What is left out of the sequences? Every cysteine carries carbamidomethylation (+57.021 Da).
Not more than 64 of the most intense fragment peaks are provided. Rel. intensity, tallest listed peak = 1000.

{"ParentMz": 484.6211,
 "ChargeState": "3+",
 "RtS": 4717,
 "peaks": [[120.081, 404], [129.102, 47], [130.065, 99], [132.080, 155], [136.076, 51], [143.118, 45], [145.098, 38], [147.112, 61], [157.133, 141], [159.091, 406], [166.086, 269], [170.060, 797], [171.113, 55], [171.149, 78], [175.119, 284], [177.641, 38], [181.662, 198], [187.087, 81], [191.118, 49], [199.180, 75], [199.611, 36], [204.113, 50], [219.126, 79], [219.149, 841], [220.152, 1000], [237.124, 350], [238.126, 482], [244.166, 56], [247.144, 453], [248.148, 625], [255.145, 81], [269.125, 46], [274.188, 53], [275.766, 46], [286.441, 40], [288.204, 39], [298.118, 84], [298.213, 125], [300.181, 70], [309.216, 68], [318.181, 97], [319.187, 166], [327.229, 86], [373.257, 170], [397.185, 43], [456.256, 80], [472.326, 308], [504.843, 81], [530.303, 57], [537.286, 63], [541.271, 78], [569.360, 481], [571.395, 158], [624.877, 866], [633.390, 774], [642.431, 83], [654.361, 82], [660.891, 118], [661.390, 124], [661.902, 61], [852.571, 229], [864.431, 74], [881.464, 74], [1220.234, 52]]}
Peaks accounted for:
y1+ 175.119
y2+ 274.188
y3+ 373.257
y4+ 472.326
y5+ 571.395
y6+ 642.431
y8+ 852.571
y9++ 504.843
y10++ 569.360
y11++ 633.390
b7+ 881.464
y11-NH3++ 624.877
b2-NH3+ 298.118
b7-NH3+ 864.431
int(VVV) 298.213
imm. W 159.091
Likeliest peptide: WQERPLAVVVVR (confidence 0.99)
Chemical formula: C67H110N20O16 | Bonds covered: 10 of 11 | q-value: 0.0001 | Stretches of unproven order: P5-L6

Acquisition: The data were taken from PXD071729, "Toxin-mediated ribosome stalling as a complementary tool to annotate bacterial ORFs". Material from Mycobacterium tuberculosis H37Rv was analysed. The protease used was trypsin. Mass spectrometer used: Orbitrap Eclipse.